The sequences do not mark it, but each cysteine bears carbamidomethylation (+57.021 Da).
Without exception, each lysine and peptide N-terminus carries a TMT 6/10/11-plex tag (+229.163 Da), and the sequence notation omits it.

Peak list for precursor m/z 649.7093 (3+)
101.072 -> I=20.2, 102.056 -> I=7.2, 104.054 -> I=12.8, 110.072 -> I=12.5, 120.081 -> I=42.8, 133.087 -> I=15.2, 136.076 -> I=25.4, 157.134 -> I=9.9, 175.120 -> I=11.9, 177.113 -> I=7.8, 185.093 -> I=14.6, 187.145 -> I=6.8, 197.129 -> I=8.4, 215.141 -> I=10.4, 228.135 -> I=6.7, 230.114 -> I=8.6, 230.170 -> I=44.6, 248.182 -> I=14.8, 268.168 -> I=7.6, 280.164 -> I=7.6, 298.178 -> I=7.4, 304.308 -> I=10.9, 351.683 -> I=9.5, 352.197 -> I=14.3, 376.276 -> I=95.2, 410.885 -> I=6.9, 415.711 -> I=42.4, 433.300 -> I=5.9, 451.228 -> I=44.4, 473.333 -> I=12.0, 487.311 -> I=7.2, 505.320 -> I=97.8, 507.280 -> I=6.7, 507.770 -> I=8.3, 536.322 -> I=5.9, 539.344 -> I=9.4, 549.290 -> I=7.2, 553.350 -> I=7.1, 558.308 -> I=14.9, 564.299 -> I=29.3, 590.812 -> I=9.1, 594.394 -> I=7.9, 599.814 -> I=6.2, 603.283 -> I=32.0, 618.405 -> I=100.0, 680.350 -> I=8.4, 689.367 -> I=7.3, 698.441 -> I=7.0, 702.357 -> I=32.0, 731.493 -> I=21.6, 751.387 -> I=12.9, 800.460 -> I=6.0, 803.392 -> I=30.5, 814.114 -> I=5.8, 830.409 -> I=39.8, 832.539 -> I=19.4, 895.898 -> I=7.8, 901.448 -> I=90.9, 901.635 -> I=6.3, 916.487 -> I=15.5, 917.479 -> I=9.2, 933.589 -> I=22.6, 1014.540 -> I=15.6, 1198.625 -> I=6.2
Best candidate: EDEVQAITTLIEK (firm, 99%)
PTMs: only the fixed ones | Molecular formula: C80[13C]8H149N17[15N]2O29 | Calculated mass: 1946.0978 Da | Intensity explained: 54% | Cleavages seen: 10 of 12 | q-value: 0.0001 | Species: Rattus norvegicus | Neutral mass: 1946.106 Da | Residues the ladder does not order: E1-E3
Matched peaks:
101.072 -> I=20.2 "immonium Q", 102.056 -> I=7.2 "immonium E", 104.054 -> I=12.8 "none", 110.072 -> I=12.5 "none", 120.081 -> I=42.8 "none", 133.087 -> I=15.2 "none", 136.076 -> I=25.4 "none", 157.134 -> I=9.9 "none", 175.120 -> I=11.9 "none", 177.113 -> I=7.8 "none", 185.093 -> I=14.6 "none", 187.145 -> I=6.8 "int. IT-CO", 197.129 -> I=8.4 "int. IT-H2O", 215.141 -> I=10.4 "int. IT", 228.135 -> I=6.7 "int. VQ", 230.114 -> I=8.6 "none", 230.170 -> I=44.6 "tag ion", 248.182 -> I=14.8 "none", 268.168 -> I=7.6 "none", 280.164 -> I=7.6 "none", 298.178 -> I=7.4 "none", 304.308 -> I=10.9 "none", 351.683 -> I=9.5 "none", 352.197 -> I=14.3 "none", 376.276 -> I=95.2 "y1", 410.885 -> I=6.9 "none", 415.711 -> I=42.4 "none", 433.300 -> I=5.9 "none", 451.228 -> I=44.4 "none", 473.333 -> I=12.0 "none", 487.311 -> I=7.2 "y2-H2O", 505.320 -> I=97.8 "y2", 507.280 -> I=6.7 "none", 507.770 -> I=8.3 "none", 536.322 -> I=5.9 "none", 539.344 -> I=9.4 "none", 549.290 -> I=7.2 "none", 553.350 -> I=7.1 "none", 558.308 -> I=14.9 "none", 564.299 -> I=29.3 "none", 590.812 -> I=9.1 "none", 594.394 -> I=7.9 "none", 599.814 -> I=6.2 "none", 603.283 -> I=32.0 "b3", 618.405 -> I=100.0 "y3", 680.350 -> I=8.4 "none", 689.367 -> I=7.3 "none", 698.441 -> I=7.0 "none", 702.357 -> I=32.0 "b4", 731.493 -> I=21.6 "y4", 751.387 -> I=12.9 "none", 800.460 -> I=6.0 "none", 803.392 -> I=30.5 "none", 814.114 -> I=5.8 "none", 830.409 -> I=39.8 "b5", 832.539 -> I=19.4 "y5", 895.898 -> I=7.8 "none", 901.448 -> I=90.9 "b6", 901.635 -> I=6.3 "none", 916.487 -> I=15.5 "none", 917.479 -> I=9.2 "none", 933.589 -> I=22.6 "y6", 1014.540 -> I=15.6 "b7", 1198.625 -> I=6.2 "b9-H2O"

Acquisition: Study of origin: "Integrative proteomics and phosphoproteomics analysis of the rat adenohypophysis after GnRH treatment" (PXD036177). Organism(s): Rattus norvegicus. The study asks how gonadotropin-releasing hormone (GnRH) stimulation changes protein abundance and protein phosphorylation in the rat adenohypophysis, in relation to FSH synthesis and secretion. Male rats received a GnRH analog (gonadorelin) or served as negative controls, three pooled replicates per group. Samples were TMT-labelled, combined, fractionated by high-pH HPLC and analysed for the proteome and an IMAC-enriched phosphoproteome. Conditions of this sample: material: adenohypophysis; multiplexed conditions: negative control and GnRH (gonadorelin) treated. Digested with trypsin. Setup: Q Exactive HF, HCD.